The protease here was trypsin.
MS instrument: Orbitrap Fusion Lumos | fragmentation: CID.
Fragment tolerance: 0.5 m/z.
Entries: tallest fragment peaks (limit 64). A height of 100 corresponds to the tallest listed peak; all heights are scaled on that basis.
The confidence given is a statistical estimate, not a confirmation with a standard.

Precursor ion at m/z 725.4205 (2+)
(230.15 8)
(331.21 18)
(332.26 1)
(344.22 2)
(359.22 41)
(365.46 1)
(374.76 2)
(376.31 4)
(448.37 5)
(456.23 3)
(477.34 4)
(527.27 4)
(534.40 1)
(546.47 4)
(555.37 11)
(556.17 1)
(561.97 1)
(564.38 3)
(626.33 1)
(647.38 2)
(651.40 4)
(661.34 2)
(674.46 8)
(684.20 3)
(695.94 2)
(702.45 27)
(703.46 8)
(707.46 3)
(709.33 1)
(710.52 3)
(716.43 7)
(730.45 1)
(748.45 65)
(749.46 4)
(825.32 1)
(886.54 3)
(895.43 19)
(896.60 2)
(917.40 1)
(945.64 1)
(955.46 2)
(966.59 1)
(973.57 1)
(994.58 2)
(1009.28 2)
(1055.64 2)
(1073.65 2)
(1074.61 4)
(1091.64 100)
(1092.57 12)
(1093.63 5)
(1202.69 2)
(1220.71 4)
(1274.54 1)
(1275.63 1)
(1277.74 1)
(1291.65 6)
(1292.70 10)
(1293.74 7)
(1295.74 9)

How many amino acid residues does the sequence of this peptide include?
The peptide is 9 residues long.

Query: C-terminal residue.
K, lysine.

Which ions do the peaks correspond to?
376.31 y_1 +K(tmt) | 477.34 y_2 +T | 564.38 y_3 +S | 651.40 y_4 +S | 748.45 y_5 +P | 374.76 y_5²⁺ | 895.43 y_6 +F | 448.37 y_6²⁺ | 1091.64 y_8 +PV | 359.22 b_1 +(tmt)-E | 456.23 b_2 +P | 555.37 b_3 +V | 702.45 b_4 +F | 886.54 b_6 +PS | 973.57 b_7 +S | 331.21 a_1 | 527.27 a_3 | 674.46 a_4 | 716.43 prec-H2O²⁺ | 703.46 b_4 13C | 749.46 y_5 13C | 896.60 y_6 13C | 1092.57 y_8 13C

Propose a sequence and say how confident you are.
(tmt)-EPVFPSSTK(tmt) [99%]

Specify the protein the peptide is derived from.
DNA excision repair protein ERCC-6-like (ERCC6L, Q2NKX8), residues 733 to 741.

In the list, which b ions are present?
b1, b2, b3, b4, b6 and b7.

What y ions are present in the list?
y1, y2, y3, y4, y5, y6 and y8.